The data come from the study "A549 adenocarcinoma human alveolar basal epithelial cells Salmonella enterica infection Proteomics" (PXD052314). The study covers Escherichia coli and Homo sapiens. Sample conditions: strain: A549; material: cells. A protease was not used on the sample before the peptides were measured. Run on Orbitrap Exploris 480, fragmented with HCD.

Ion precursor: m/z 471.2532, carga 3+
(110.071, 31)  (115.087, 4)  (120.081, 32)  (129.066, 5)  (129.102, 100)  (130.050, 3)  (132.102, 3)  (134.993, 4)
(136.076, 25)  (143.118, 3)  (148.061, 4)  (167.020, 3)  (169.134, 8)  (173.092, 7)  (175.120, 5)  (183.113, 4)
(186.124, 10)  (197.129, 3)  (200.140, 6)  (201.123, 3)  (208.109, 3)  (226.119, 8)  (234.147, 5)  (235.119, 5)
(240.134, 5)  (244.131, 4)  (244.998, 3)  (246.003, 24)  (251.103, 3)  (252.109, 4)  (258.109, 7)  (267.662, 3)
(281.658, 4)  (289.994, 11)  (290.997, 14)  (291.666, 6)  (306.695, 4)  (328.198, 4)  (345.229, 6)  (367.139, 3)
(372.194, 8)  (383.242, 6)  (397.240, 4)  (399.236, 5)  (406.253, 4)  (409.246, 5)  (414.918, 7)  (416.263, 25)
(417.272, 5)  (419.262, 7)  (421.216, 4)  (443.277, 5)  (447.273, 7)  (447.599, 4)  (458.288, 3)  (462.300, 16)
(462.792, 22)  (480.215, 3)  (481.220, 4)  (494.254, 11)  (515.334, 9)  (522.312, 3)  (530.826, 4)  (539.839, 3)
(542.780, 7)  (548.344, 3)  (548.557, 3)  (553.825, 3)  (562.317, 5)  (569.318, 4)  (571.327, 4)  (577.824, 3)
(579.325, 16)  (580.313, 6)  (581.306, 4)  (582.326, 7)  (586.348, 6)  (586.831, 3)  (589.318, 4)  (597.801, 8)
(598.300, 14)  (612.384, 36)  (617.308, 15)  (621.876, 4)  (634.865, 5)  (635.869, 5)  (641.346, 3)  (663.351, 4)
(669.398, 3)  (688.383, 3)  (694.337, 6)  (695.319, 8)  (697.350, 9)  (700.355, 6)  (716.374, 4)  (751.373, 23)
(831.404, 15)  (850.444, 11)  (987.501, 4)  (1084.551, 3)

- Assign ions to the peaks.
  y1 +L = 132.10, y3 +RQ = 416.26, y4 +Y = 579.33, y6 +GD = 751.37, y7 +V = 850.44, y8 +H = 987.50, y8++ = 494.25, y9 +P = 1084.55, y9++ = 542.78, b2 +AK = 200.14, b3 +Q = 328.20, b5++ +PH = 281.66, y3-NH3 = 399.24, y10-H2O++ = 597.80, y10-NH3++ = 598.30, b2-NH3 = 183.11, immonium H = 110.07, immonium Y = 136.08

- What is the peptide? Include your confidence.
  AKQPHVGDYRQL - high

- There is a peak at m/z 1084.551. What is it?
  m/z 1084.551 corresponds to y9, i.e. the last 9 residues (PHVGDYRQL), charge 1+.

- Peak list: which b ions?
  b2, b3 and b5.

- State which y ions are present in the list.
  y1, y3, y4, y6, y7, y8 and y9.

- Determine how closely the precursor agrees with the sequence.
  The theoretical value, m/z 471.2529, yields a relative error of +0.7 ppm.